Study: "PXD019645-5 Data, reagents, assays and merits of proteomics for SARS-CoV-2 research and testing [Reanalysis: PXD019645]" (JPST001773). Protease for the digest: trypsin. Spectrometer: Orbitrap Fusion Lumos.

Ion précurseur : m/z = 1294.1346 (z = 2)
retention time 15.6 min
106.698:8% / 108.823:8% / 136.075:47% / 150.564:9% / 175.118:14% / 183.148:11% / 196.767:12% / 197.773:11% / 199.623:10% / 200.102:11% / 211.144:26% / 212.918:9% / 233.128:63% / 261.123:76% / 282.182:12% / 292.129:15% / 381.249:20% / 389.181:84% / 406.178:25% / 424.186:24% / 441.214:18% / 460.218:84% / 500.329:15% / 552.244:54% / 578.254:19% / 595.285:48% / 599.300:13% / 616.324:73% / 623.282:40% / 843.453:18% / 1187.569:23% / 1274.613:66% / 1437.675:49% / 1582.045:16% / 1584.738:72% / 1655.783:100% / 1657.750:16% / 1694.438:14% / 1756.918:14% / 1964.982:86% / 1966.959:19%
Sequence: YPYQAPLVAFYSTNENLPLAC[+57.0215]R
Probability correct: 0.99
Chemical formula: C119H175N29O34S; Calculated monoisotopic mass: 2586.2577 Da; Backbone bonds with an ion: 12 of 21; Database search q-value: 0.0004
Matched peaks:
imm Y	136.075
y1	175.118
internal-PL-28	183.148
internal-QA	200.102
internal-PL	211.144
a2	233.128
b2	261.123
internal-APL	282.182
internal-YQ	292.129
internal-APLV	381.249
internal-PYQ	389.181
b3-18	406.178
b3	424.186
internal-PYQA	460.218
b4	552.244
a5	595.285
y5-17	599.300
y5	616.324
b5	623.282
y7	843.453
y10	1187.569
y11	1274.613
y12	1437.675
y13	1584.738
y14	1655.783
y17	1964.982